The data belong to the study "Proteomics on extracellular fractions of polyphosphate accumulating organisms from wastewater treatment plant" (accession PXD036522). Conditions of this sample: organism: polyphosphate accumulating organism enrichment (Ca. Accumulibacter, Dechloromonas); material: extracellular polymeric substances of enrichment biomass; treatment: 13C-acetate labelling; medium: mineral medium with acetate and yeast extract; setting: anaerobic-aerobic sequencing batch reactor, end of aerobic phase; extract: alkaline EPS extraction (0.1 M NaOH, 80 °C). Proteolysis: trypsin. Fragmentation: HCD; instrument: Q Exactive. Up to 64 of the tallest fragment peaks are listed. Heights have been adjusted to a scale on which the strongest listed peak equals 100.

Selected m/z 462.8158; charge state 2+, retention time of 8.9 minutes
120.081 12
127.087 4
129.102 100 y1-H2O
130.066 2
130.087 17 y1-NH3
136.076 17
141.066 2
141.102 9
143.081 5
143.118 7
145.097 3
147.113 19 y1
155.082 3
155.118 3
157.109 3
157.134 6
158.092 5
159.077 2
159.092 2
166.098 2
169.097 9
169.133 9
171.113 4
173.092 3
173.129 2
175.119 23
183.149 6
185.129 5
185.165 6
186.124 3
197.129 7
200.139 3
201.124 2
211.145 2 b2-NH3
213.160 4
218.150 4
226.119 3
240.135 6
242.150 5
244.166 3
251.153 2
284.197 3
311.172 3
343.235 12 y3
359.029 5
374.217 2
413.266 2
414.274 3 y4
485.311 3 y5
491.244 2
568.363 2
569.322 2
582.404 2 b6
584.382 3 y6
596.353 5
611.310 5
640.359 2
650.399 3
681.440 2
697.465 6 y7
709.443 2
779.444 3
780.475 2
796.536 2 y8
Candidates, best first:
1. KVIVAAPVK (0.99)
Mods: none
Molecular formula: C44H81N11O10
Theoretical neutral mass: 923.6168 Da
Precursor error: +0.3 ppm
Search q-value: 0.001